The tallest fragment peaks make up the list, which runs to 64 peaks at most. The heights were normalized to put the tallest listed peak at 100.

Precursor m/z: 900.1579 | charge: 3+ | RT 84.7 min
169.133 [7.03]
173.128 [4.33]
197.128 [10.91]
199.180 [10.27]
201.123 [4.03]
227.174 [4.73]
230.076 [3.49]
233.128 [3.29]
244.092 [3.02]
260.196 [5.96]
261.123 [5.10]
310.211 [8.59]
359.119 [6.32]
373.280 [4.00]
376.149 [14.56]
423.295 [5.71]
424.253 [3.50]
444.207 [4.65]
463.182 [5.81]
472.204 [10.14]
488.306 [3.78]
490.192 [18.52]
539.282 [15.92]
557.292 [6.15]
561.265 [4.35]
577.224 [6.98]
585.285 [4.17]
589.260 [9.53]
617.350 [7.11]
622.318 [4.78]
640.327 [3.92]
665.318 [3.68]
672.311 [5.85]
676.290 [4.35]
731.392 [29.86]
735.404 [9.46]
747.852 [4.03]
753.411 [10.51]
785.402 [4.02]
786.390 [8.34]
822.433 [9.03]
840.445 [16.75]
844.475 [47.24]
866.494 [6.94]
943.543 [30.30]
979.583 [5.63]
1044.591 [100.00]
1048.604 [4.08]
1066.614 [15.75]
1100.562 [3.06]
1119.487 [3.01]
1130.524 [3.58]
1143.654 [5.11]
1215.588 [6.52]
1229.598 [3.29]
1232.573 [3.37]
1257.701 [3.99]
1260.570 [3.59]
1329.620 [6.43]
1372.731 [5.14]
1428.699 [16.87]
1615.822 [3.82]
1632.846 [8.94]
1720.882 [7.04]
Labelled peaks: 260.196: y2; 373.280: y3; 488.306: y4; 617.350: y5; 731.392: y6; 844.475: y7; 943.543: y8; 1044.591: y9; 1143.654: y10; 1257.701: y11; 1372.731: y12; 1632.846: y14; 227.174: b2; 423.295: b4; 866.494: b8; 979.583: b9; 1066.614: b10; 1615.822: y14-NH3; 1048.604: b10-H2O; 199.180: a2; 169.133: internal PV-CO; 173.128: internal LS-CO; 197.128: internal PV; 201.123: internal LS; 230.076: internal ND; 233.128: internal PY-CO; 244.092: internal NE; 261.123: internal PY; 310.211: internal IPV; 359.119: internal NED; 376.149: internal PYD; 424.253: internal PVLN; 444.207: internal LNDT; 463.182: internal SPYD; 472.204: internal INED; 490.192: internal PYDN; 539.282: internal PVLND; 589.260: internal PYDNV; 640.327: internal PVLNDT
Sequence: LIPVLNDTLSPYDNVTVINEDILK 99%
Modified residues: none
Molecular formula: C122H200N28O40
Precursor error: +1.6 ppm
Share of listed intensity explained: 74%
Backbone bonds with an ion: 16 of 23
From protein: Ribosomal RNA small subunit methyltransferase A (rsmA, Q932G1)
Order taken from the database: P3-V4, L5-T8, P11-Y12, L23-K24

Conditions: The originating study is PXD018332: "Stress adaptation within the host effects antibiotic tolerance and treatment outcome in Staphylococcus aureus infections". The sample was prepared from Staphylococcus aureus. The sample: extract: insoluble protein fraction, trypsin digest. Digestion was done with trypsin. Mass spectrometer: Q Exactive.